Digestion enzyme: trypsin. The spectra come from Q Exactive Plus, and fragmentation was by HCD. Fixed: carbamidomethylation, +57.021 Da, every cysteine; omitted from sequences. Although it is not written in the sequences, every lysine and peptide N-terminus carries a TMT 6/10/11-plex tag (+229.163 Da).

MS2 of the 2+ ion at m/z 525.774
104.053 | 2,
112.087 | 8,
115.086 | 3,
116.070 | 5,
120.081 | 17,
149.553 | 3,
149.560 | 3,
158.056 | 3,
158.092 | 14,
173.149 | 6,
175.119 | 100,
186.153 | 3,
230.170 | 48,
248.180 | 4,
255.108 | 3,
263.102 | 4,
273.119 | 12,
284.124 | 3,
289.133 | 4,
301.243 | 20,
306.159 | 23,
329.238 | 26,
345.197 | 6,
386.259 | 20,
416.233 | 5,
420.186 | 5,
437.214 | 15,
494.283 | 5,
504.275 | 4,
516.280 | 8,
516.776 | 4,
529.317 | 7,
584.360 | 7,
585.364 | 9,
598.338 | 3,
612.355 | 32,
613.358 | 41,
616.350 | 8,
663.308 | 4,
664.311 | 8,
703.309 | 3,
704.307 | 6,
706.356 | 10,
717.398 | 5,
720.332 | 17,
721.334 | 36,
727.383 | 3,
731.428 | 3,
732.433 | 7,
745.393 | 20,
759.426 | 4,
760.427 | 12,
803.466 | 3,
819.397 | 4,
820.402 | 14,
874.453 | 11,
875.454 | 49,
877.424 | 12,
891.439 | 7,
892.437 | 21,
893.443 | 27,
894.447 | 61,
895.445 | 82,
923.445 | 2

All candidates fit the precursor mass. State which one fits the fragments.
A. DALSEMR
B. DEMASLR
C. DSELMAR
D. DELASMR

The answer is A. Counting the matched b and y ions gives 8 for A, 3 for B, 3 for C and 5 for D.

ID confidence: secure, 99%
Peak labels:
Imm-M 104.05
Imm-R-NH3 112.09
y1-NH3+ 158.09
y1+ 175.12
intact tag 230.17
y2-NH3+ 289.13
y2+ 306.16
b1+ 345.20
b2+ 416.23
b3+ 529.32
b4-H2O+ 598.34
b4+ 616.35
y6+ 706.36
a5+ 717.40
b5-H2O+ 727.38
b5+ 745.39
Another precursor seems to contribute: VGPEFDR (2+), giving b2+ 386.26, y3+ 437.21, b4+ 612.36, y5+ 663.31, y6+ 720.33, b5+ 759.43, b6+ 874.45